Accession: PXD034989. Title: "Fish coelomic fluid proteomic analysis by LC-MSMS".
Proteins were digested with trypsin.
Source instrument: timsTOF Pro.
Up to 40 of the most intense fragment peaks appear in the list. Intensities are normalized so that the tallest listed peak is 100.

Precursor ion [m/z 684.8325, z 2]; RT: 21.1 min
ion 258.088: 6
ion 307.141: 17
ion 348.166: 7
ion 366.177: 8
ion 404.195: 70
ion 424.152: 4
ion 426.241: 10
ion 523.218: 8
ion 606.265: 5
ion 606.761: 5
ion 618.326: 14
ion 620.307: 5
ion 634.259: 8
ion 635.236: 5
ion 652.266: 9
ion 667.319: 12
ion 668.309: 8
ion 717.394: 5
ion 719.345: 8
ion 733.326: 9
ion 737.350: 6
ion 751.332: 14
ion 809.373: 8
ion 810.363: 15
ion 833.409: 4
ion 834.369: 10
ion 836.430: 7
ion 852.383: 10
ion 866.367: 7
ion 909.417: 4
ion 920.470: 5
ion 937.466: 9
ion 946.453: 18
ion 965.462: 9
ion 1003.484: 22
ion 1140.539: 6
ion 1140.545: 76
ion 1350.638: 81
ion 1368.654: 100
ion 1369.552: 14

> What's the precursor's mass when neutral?
The value is 1367.650 Da, the product of (m/z − 1.00728) and 2.

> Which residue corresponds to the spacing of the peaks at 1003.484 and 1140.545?
The residue mass of histidine (H) is 137.059, which matches the gap of 137.061.

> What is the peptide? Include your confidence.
{"EVHGNDVTLPC(cam)K": 0.99}

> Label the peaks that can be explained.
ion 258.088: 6 [int(PC(cam))]
ion 307.141: 17 [y2]
ion 348.166: 7 [b3-H2O]
ion 366.177: 8 [b3]
ion 404.195: 70 [y3]
ion 424.152: 4 [unknown]
ion 426.241: 10 [unknown]
ion 523.218: 8 [unknown]
ion 606.265: 5 [unknown]
ion 606.761: 5 [unknown]
ion 618.326: 14 [y5]
ion 620.307: 5 [y11++]
ion 634.259: 8 [b6-H2O]
ion 635.236: 5 [b6-NH3]
ion 652.266: 9 [b6]
ion 667.319: 12 [unknown]
ion 668.309: 8 [unknown]
ion 717.394: 5 [y6]
ion 719.345: 8 [unknown]
ion 733.326: 9 [b7-H2O]
ion 737.350: 6 [unknown]
ion 751.332: 14 [b7]
ion 809.373: 8 [unknown]
ion 810.363: 15 [unknown]
ion 833.409: 4 [unknown]
ion 834.369: 10 [b8-H2O]
ion 836.430: 7 [unknown]
ion 852.383: 10 [b8]
ion 866.367: 7 [unknown]
ion 909.417: 4 [unknown]
ion 920.470: 5 [unknown]
ion 937.466: 9 [a9]
ion 946.453: 18 [y8]
ion 965.462: 9 [b9]
ion 1003.484: 22 [y9]
ion 1140.539: 6 [unknown]
ion 1140.545: 76 [y10]
ion 1350.638: 81 [unknown]
ion 1368.654: 100 [precursor]
ion 1369.552: 14 [unknown]

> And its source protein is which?
Serpin peptidase inhibitor, clade G (C1 inhibitor), member 1 (A0A8C2CGS5, Cyprinus carpio), residues 116 to 127.

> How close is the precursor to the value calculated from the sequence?
That is an error of +0.1 ppm, since the calculated m/z is 684.8325.

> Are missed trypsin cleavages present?
There are none.

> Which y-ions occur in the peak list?
y2, y3, y5, y6, y8, y9, y10 and y11.